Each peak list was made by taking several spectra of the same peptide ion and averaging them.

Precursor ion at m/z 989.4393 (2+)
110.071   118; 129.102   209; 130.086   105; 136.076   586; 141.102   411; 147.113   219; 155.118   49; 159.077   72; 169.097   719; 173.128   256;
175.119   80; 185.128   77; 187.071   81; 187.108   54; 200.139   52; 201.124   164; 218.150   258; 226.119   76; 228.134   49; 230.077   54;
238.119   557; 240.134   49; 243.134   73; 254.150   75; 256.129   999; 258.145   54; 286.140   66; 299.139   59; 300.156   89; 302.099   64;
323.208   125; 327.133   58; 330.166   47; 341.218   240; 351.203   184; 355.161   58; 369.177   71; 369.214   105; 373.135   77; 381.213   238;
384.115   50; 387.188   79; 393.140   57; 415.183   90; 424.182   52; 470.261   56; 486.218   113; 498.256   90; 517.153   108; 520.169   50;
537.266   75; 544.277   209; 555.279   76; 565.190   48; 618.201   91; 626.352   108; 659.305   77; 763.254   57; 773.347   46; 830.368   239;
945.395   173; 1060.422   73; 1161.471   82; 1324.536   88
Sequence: PASIEGVYTDN(deam)GNDYYAK (confident)
Elemental formula: C87H124N20O33; Monoisotopic mass: 1976.8640 Da; Matched intensity: 78%; Backbone bonds with an ion: 16 of 17; Protein: Flagellin (fliC, P04949); Location: 218-235
Peak labels:
110.071   118 [unknown]; 129.102   209 [y1-H2O+]; 130.086   105 [y1-NH3+]; 136.076   586 [Y immonium]; 141.102   411 [a2+]; 147.113   219 [y1+]; 155.118   49 [unknown]; 159.077   72 [internal AS]; 169.097   719 [b2+]; 173.128   256 [unknown];
175.119   80 [unknown]; 185.128   77 [unknown]; 187.071   81 [internal EG]; 187.108   54 [unknown]; 200.139   52 [y2-H2O+]; 201.124   164 [y2-NH3+]; 218.150   258 [y2+]; 226.119   76 [unknown]; 228.134   49 [a3+]; 230.077   54 [internal ND];
238.119   557 [b3-H2O+]; 240.134   49 [unknown]; 243.134   73 [internal IE]; 254.150   75 [unknown]; 256.129   999 [b3+]; 258.145   54 [unknown]; 286.140   66 [internal EGV]; 299.139   59 [internal YY-CO]; 300.156   89 [internal IEG]; 302.099   64 [unknown];
323.208   125 [unknown]; 327.133   58 [internal YY]; 330.166   47 [internal SIE]; 341.218   240 [a4+]; 351.203   184 [b4-H2O+]; 355.161   58 [unknown]; 369.177   71 [unknown]; 369.214   105 [b4+]; 373.135   77 [unknown]; 381.213   238 [y3+];
384.115   50 [unknown]; 387.188   79 [internal SIEG]; 393.140   57 [internal NDY]; 415.183   90 [unknown]; 424.182   52 [unknown]; 470.261   56 [a5+]; 486.218   113 [unknown]; 498.256   90 [b5+]; 517.153   108 [unknown]; 520.169   50 [unknown];
537.266   75 [b6-H2O+]; 544.277   209 [y4+]; 555.279   76 [b6+]; 565.190   48 [unknown]; 618.201   91 [unknown]; 626.352   108 [unknown]; 659.305   77 [y5+]; 763.254   57 [unknown]; 773.347   46 [y6+]; 830.368   239 [y7+];
945.395   173 [y8+]; 1060.422   73 [y9+]; 1161.471   82 [y10+]; 1324.536   88 [y11+]

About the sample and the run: organism=Escherichia coli. Fragmentation used: HCD.